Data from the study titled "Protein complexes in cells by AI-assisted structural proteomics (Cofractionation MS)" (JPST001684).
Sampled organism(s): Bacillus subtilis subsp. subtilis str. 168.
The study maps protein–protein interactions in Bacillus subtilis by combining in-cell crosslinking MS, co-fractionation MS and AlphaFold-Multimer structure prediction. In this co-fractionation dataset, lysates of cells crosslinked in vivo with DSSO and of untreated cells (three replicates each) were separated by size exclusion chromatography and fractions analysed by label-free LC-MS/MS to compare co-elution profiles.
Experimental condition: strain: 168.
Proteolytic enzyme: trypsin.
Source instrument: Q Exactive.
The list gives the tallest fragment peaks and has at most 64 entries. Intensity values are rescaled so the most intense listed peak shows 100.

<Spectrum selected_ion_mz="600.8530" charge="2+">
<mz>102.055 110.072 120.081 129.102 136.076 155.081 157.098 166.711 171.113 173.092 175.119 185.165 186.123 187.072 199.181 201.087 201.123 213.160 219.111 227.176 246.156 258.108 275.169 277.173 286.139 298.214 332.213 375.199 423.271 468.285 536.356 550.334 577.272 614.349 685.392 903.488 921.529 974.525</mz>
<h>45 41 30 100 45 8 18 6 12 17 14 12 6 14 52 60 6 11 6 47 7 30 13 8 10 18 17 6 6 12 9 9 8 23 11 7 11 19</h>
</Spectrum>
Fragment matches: 275.169 [y2+ +KQ]; 614.349 [y5+ +PIE]; 685.392 [y6+ +A]; 903.488 [y8+ +AF]; 974.525 [y9+ +A]; 227.176 [b2+ +LL]; 298.214 [b3+ +A]; 199.181 [a2+]; 102.055 [immonium E]; 120.081 [immonium F]
Proposed peptides:
- LLAAFAPIEKQ | very strong
Modifications: none | Molecular formula: C57H93N13O15 | Calculated monoisotopic mass: 1199.6914 Da | Intensity explained: 34% | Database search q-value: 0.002 | Taxon: Bacillus subtilis | Observed mass: 1199.691 Da